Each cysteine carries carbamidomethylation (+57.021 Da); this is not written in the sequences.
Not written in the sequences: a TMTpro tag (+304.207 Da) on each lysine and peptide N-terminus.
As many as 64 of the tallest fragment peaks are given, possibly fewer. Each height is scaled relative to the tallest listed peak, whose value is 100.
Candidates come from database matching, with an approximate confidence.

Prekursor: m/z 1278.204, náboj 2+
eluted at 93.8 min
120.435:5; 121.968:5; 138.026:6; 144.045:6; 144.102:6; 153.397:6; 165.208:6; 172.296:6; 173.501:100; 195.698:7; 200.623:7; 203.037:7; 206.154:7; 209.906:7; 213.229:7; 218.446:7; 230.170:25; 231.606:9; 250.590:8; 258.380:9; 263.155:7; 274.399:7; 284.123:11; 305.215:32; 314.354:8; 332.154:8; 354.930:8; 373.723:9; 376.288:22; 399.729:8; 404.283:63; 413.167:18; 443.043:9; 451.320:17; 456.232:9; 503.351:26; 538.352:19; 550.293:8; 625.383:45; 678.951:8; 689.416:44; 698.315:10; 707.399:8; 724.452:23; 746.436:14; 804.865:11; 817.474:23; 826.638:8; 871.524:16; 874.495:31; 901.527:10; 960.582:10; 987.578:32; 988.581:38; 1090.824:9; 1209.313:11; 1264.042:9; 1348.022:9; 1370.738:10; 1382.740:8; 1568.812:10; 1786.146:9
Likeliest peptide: VVADGAGLPGEEWVFVSSK - confident, 99%
PTMs: only the fixed ones | Formula: C105[13C]14H185N23[15N]4O34 | Calculated monoisotopic mass: 2554.3928 Da | Share of listed intensity explained: 51% | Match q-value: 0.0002 | Measured neutral mass: 2554.393 Da | Residues whose order the peaks leave open: A3-D4, P9-V14
Assignments:
284.12,internal-PGE
305.22,whole tag
376.29,a1
404.28,b1
413.17,internal-PGEE
451.32,y1
503.35,b2
538.35,y2
625.38,y3
689.42,b4
698.32,internal-PGEEWV
724.45,y4
746.44,b5
817.47,b6
871.52,y5
874.50,b7
987.58,b8
988.58,b8+i

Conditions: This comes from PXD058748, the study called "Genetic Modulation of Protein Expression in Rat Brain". The sample comes from Rattus norvegicus. Sample details: material: whole brain. The digest was prepared with trypsin. Fragmentation was carried out by HCD, with Orbitrap Fusion as the instrument.